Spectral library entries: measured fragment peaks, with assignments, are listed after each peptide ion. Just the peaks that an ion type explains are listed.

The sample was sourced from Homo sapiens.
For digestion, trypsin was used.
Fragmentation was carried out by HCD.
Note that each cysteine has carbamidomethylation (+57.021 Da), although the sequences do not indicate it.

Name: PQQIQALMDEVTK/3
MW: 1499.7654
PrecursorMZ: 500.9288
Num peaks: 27
104.053 25 imm M
129.103 35 y1-H2O
130.087 17 y1-NH3
147.113 32 y1
226.119 40 b2
230.151 8 y2-H2O
248.161 47 y2
337.151 6 b3-NH3
344.147 13 internal DEV
347.230 19 y3
354.178 100 b3
360.157 8 internal LMD
376.118 31 internal MDE
439.267 9 a4
450.236 8 b4-NH3
458.260 7 y4-H2O
467.262 66 b4
476.278 40 y4
578.299 7 b5-NH3
591.299 53 y5
595.320 26 b5
638.361 7 a6
649.335 20 b6-NH3
666.359 34 b6
722.340 93 y6
835.426 22 y7
906.465 28 y8
Reliability: 0.99

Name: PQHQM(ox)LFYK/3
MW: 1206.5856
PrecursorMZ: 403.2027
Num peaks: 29
84.045 30 imm Q-NH3
84.082 74 imm K-NH3
86.097 100 imm L/I
101.072 21 imm Q
110.072 46 imm H
120.081 80 imm F
129.103 66 y1-H2O
130.087 42 y1-NH3
136.076 73 imm Y
147.113 44 y1
182.093 4 b3^2
226.120 7 b2
233.165 4 internal LF-CO
246.122 15 b4^2
261.159 4 internal LF
266.124 5 internal QH
285.673 8 y4^2
310.177 22 y2
319.641 24 b5^2
363.179 15 b3
376.186 12 b6^2
381.872 8 prec-CH4SO^3
457.247 10 y3
491.238 6 b4
547.264 4 y8-NH3^2
570.335 12 y4
638.275 7 b5
653.364 5 y5-CH4SO
751.359 6 b6
Reliability: 0.99

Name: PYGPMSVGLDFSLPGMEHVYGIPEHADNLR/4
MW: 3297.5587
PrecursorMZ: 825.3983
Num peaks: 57
233.129 17 a2
235.108 6 internal FS
237.135 4 internal HV
261.124 6 b2
267.109 4 internal EH
286.145 7 y5-NH3^2
316.133 3 internal PMS
318.146 11 b3
332.125 10 internal DFS-H2O
350.136 4 internal DFS
363.188 20 y6^2
385.208 4 internal VGLD
402.246 19 y3
476.236 32 y8^2
517.274 8 y4
546.239 16 b5
552.224 19 internal PGMEH
588.311 21 y5
615.255 6 b6-H2O
633.271 12 b6
642.821 6 y11^2
645.645 31 y17^3
651.292 25 internal PGMEHV
692.357 3 y12^2
704.345 3 a7
714.327 13 b7-H2O
725.369 23 y6
732.337 11 b7
760.886 11 y13^2
771.352 4 b8-H2O
789.364 8 b8
854.413 6 y7
890.927 4 y15^2
902.442 8 b9
919.443 7 y16^2
934.442 4 y8-NH3
951.465 100 y8
958.958 5 y17-H2O^2
959.451 9 y17-NH3^2
967.965 99 y17^2
999.468 4 b10-H2O
1017.472 32 b10
1024.512 6 y18^2
1025.006 9 y18^2 13C
1064.551 5 y9
1068.019 8 y19^2
1121.571 30 y10
1141.561 5 y20^2
1164.539 4 b11
1199.071 7 y21^2
1233.564 15 b12-H2O
1251.577 8 b12
1284.634 54 y11
1346.640 3 b13-H2O
1364.665 3 b13
1383.705 16 y12
1520.760 6 y13
Reliability: 0.99